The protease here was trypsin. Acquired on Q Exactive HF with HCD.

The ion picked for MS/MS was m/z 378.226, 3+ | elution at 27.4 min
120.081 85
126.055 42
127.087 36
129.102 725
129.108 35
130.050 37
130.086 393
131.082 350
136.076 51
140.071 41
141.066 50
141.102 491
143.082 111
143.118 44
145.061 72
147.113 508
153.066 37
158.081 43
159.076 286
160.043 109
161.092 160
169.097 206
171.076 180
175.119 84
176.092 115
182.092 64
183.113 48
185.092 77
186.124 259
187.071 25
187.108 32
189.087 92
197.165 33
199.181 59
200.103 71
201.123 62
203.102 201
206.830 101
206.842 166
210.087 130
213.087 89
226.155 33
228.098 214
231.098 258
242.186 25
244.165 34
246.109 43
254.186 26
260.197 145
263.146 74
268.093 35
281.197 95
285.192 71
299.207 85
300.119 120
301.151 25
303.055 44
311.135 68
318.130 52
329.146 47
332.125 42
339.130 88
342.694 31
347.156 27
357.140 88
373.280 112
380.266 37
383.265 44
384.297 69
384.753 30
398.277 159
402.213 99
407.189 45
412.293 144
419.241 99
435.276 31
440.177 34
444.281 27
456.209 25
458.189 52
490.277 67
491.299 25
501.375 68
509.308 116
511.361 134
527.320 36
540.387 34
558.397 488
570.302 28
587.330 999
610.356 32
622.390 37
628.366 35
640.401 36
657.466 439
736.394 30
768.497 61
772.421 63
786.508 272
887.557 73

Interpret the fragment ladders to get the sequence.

The precursor is at m/z 378.226, its charge is 3+, and its neutral mass is 1131.656 Da.

Starting from water plus a proton (19.018), the y series reads from the C-terminus:
y1 147.113: +128.095 = K
y2 260.197: +113.084 = L/I
y3 373.280: +113.083 = L/I
y4 501.375: +128.095 = K
y5 558.397: +57.022 = G
y6 657.466: +99.069 = V
y7 786.508: +129.042 = E
y8 887.557: +101.049 = T
Between the last y ion and the whole peptide (MH+): 245.11 = residues not identified by this step

The b series goes from the N-terminus, and its starting value is a proton (1.007):
b2 159.076: +158.069 = a gap, perhaps A + S, or G + T
b3 246.109: +87.033 = S
b4 347.156: +101.047 = T

Partial sequence: [158.069]STEVGKLLK. L = Leu or Ile.

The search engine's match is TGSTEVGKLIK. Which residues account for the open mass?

The gap of 158.069 is TG, calculated 158.069.
The whole peptide comes to 1131.650 Da, against 1131.656 measured.

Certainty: firm
Marked peaks: y1-H2O = 129.102, y1 = 147.113, y5 = 558.397, y6 = 657.466, y1-NH3 = 130.086, a2 = 131.082, b2 = 159.076, y7 = 786.508, b3-H2O = 228.098, internal VGKL = 398.277, y2 = 260.197, internal GKLI = 412.293, internal STE-H2O = 300.119, y3 = 373.280, internal GKL = 299.207, y8 = 887.557, internal VGK = 285.192, y4 = 501.375, y7-H2O = 768.497, b5-H2O = 458.189, internal STE = 318.130, b2-H2O = 141.066, b4-H2O = 329.146, b3 = 246.109, y8-H2O^2 = 435.276, y7-H2O^2 = 384.753, y8^2 = 444.281, b4 = 347.156, y2-H2O = 242.186